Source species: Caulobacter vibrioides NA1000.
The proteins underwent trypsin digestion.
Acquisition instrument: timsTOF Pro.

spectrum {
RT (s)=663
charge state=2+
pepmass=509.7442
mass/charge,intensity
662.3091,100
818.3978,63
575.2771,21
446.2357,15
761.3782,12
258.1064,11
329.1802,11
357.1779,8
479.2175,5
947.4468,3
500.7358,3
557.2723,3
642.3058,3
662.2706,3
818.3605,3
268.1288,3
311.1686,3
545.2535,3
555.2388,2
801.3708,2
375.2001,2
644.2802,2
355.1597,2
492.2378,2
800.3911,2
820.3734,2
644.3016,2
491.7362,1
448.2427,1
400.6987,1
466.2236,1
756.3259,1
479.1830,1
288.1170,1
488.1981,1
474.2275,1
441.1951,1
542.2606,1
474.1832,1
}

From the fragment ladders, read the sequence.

With a charge of 2+, the precursor at m/z 509.7442 amounts to 1017.474 Da as a neutral molecule.

With water plus a proton (19.018) as the starting point, the y ladder from the C-terminus reads:
y? 375.2001: +356.1823 = an unresolved gap
y? 446.2357: +71.0356 = A
y? 575.2771: +129.0414 = E
y? 662.3091: +87.0320 = S
y? 761.3782: +99.0691 = V
y? 818.3978: +57.0196 = G
y? 947.4468: +129.0490 = E
Subtract the last y ion from the whole peptide (MH+): 71.03 = A

b ladder, starting at 1.007 for a proton, read from the N-terminus:
b? 258.1064: +257.0991 = a gap that fits A + W, or C(+57.02) + P, or E + Q (order open)
b? 357.1779: +99.0715 = V
b? 644.2802: +287.1023 = an unresolved gap
Step from the last b ion to MH+ less water: 356.19 = an unresolved gap

That gives AEGVSEA[gap 356.1823]; these steps do not settle the rest.

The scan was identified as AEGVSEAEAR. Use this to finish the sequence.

356.1823 = EAR (calculated 356.181)
Its calculated mass is 1017.473 Da, and the precursor gives 1017.474.

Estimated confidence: confident
Fragment assignments: 375.2001 y3; 446.2357 y4; 575.2771 y5; 662.3091 y6; 761.3782 y7; 818.3978 y8; 947.4468 y9; 474.2275 y9++; 258.1064 b3; 357.1779 b4; 644.2802 b7; 557.2723 y5-H2O; 644.3016 y6-H2O; 800.3911 y8-H2O; 801.3708 y8-NH3; 400.6987 y8-H2O++; 555.2388 b6-H2O; 329.1802 a4; 500.7358 prec-H2O++; 288.1170 SEA internal